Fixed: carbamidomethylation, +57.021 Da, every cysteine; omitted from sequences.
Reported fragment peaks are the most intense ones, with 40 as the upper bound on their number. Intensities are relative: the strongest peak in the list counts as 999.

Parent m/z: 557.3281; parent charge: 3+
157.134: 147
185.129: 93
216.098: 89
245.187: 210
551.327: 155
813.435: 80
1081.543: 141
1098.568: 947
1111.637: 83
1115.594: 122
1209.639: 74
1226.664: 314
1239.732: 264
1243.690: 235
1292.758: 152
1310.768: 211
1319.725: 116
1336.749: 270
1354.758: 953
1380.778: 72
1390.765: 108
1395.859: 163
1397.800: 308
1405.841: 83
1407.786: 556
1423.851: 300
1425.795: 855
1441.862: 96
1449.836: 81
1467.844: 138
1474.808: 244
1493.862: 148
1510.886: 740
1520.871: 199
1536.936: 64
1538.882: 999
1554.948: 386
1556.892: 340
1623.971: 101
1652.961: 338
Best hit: DERKQRVADKKALL [very high, 99%]
Formula: C71H128N24O22 | Theoretical neutral mass: 1668.9635 Da | Order not fixed by the main ion series: E2-R6, V7-D9
Assigned peaks: 245.19 = y2, 1554.95 = y13, 813.44 = b6, 1098.57 = b9, 1226.66 = b10, 1354.76 = b11, 1425.80 = b12, 1538.88 = b13, 1536.94 = y13-H2O, 1081.54 = b9-NH3, 1209.64 = b10-NH3, 1336.75 = b11-H2O, 1407.79 = b12-H2O, 1520.87 = b13-H2O, 1397.80 = a12, 1510.89 = a13, 551.33 = prec-H2O^3, 157.13 = internal AL-CO, 185.13 = internal AL

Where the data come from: Organism: Caenorhabditis elegans. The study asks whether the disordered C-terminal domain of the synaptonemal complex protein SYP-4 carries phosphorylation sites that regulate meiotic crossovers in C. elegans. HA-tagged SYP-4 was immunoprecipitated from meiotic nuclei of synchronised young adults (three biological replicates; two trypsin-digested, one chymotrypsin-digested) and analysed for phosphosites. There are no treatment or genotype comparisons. Protease used: chymotrypsin.